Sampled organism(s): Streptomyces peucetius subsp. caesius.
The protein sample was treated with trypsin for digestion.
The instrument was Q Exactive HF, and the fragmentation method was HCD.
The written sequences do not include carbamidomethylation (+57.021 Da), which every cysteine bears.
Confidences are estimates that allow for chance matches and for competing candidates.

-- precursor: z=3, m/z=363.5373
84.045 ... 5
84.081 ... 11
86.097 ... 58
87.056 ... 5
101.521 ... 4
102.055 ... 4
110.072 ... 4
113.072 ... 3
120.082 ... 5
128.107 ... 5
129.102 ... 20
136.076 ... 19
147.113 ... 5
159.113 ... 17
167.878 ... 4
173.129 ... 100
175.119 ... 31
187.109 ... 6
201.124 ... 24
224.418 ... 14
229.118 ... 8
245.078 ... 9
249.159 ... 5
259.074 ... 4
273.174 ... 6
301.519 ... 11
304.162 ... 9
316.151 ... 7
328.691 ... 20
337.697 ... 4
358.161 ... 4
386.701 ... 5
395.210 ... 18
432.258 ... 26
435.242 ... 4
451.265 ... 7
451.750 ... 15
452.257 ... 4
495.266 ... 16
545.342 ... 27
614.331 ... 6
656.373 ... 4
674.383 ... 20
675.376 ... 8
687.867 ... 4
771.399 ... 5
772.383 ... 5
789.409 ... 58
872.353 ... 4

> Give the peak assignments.
175.119 (y1 +R) | 304.162 (y2 +E) | 432.258 (y3 +K) | 545.342 (y4 +L) | 273.174 (y4++) | 674.383 (y5 +E) | 337.697 (y5++) | 789.409 (y6 +D) | 395.210 (y6++) | 451.750 (y7++ +L) | 495.266 (y8++ +S) | 187.109 (b2 +VS) | 656.373 (y5-H2O) | 328.691 (y5-H2O++) | 771.399 (y6-H2O) | 772.383 (y6-NH3) | 386.701 (y6-NH3++) | 159.113 (a2) | 173.129 (SL-CO internal) | 201.124 (SL internal) | 229.118 (LD internal) | 245.078 (DE internal) | 316.151 (SLD internal) | 358.161 (LDE internal) | 84.045 (imm(E-H2O)) | 84.081 (imm(K-NH3)) | 86.097 (imm(L/I)) | 102.055 (imm(E))

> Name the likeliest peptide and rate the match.
VSLDELKER
Reliability: near certain, 99%
Next best: n/a

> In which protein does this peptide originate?
Indole-3-glycerol phosphate synthase (trpC, A0ABY6I6V4), residues 22 to 30.

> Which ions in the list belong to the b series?
b2.

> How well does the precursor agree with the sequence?
Theoretical m/z 363.5364; mass error +2.5 ppm.